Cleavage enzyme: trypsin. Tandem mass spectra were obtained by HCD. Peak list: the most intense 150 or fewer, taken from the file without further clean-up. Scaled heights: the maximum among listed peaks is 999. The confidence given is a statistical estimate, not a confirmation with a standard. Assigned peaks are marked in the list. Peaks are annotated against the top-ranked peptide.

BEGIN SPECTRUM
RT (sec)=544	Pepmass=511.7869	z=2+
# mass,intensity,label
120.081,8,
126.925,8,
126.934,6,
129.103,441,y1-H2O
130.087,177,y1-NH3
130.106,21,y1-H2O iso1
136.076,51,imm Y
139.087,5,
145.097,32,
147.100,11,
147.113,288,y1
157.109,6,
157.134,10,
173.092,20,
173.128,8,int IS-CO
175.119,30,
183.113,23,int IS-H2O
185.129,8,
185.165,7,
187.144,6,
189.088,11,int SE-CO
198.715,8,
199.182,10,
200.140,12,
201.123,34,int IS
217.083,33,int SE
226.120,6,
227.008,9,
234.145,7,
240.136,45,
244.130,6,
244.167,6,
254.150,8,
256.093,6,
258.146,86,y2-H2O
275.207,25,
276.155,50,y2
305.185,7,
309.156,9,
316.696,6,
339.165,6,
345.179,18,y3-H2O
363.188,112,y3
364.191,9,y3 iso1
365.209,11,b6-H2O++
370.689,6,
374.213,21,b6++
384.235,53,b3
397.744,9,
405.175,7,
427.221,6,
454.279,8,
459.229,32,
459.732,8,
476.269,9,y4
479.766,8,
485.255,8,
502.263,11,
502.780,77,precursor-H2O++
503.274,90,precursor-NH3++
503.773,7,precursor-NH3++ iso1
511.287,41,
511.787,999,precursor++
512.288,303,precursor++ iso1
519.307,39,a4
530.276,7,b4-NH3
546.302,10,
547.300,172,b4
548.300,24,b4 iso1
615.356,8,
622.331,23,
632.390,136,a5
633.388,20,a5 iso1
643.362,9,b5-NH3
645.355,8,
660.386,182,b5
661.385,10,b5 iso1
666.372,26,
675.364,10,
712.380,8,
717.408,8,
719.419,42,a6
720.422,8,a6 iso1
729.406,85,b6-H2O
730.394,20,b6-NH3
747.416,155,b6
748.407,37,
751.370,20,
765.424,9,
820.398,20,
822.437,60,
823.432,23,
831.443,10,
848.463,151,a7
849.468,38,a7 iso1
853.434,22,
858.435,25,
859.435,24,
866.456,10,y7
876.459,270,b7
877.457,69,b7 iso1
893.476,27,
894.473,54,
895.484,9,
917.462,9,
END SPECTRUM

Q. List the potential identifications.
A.
  RLNYISEK	0.99